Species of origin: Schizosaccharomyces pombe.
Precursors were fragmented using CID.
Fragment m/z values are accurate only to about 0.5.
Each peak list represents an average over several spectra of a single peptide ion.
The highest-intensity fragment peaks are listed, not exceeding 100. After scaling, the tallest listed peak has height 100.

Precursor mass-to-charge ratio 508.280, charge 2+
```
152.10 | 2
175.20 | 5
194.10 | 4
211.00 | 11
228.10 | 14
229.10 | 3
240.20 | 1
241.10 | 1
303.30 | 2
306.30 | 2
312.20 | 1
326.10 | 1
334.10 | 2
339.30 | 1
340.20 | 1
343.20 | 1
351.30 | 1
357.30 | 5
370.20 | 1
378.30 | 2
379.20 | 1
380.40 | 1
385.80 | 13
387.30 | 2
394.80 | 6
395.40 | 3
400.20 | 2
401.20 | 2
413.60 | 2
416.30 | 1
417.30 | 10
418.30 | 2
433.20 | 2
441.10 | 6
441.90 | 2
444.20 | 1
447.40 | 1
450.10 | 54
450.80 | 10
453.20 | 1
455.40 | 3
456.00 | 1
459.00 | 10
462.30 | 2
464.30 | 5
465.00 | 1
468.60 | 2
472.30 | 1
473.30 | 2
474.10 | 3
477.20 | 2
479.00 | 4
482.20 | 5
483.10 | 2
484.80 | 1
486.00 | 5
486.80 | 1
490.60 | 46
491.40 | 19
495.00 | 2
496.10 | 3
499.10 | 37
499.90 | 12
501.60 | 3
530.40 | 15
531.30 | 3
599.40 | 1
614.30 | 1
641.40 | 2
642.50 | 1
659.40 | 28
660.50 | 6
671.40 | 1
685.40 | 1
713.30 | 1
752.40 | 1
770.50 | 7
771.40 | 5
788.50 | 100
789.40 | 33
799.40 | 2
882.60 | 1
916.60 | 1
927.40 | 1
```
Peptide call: VQEEINKR
Reliability: confident, 99%
PTMs: none | Bonds covered: 6 of 7 | Organism: Schizosaccharomyces pombe
Fragment annotation: 175.20 is y_1 | 228.10 is b_2 | 357.30 is b_3 | 385.80 is y_6-18^2 | 394.80 is y_6^2 | 417.30 is y_3 | 418.30 is y_3 13C | 459.00 is y_7^2 | 499.10 is precursor-18^2 | 530.40 is y_4 | 531.30 is y_4 13C | 641.40 is y_5-18 | 659.40 is y_5 | 660.50 is y_5 13C | 770.50 is y_6-18 | 788.50 is y_6 | 789.40 is y_6 13C